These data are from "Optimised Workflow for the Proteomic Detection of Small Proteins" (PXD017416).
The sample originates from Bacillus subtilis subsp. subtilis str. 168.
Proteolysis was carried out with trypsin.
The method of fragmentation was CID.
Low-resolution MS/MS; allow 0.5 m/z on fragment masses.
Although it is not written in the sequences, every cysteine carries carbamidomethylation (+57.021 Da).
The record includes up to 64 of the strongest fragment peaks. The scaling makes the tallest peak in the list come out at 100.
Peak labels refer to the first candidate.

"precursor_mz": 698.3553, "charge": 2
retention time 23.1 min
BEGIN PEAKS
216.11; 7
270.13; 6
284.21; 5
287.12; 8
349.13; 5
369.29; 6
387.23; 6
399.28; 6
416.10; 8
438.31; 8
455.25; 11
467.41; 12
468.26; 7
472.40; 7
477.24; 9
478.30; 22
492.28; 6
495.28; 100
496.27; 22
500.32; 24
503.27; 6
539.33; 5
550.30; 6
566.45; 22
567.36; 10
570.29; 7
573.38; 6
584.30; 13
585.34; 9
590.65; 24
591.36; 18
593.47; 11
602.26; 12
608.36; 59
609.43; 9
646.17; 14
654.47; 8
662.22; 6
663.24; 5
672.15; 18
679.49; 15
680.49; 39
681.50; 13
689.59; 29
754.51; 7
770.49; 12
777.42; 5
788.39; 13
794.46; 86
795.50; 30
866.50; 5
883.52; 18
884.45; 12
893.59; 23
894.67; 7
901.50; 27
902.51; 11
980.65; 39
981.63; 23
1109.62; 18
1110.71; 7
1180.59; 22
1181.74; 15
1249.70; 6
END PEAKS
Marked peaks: y4 (495.28), y6 (794.46), y5 (608.36), y8 (980.65), y6 13C (795.50), parent-H2O++ (689.59), b8 (901.50), y8 13C (981.63), y7 (893.59), y4 13C (496.27), y10 (1180.59), y4-NH3 (478.30), y9 (1109.62), b8-H2O (883.52), y10 13C (1181.74), b7 (788.39), b6-H2O (584.30), b6 (602.26), b8 13C (902.51), y4-H2O (477.24), y5 13C (609.43), b4 (416.10), b3 (287.12), y9 13C (1110.71), b2 (216.11), y7 13C (894.67), b5 (503.27), b11 (1249.70), b3-NH3 (270.13), b4-NH3 (399.28), y6-NH3 (777.42), y2 (284.21)
Best candidate: SQAESVWLPNHK [0.99]
PTMs: none
Chemical formula: C62H94N18O19
Mass error: +1.3 ppm
Specificity: one end was not made by the enzyme
Stretches of unproven order: S1-Q2, P9-N10